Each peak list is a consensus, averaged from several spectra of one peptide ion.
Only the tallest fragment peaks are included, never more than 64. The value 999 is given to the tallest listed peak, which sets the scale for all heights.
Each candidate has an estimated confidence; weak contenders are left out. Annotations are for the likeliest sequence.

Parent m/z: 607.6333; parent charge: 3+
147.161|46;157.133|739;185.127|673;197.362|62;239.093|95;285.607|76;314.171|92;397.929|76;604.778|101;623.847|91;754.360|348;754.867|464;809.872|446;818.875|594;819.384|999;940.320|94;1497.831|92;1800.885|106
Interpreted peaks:
| m/z | ion |
|---|---|
| 157.133 | a2 |
| 185.127 | b2 |
| 314.171 | b3 |
| 604.778 | y9++ |
| 754.360 | y11++ |
| 754.867 | y11++ M+1 |
| 809.872 | y12-H2O++ |
| 818.875 | y12++ |
| 819.384 | y12++ M+1 |
Matches: {"ALEWLADIW(ox)WDDK(ox)K": 0.20, "ALEWLADIWW(ox)DDK(ox)K": 0.20, "ALEW(ox)LADIWWDDK(ox)K": 0.15}

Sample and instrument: The fragments were produced by HCD.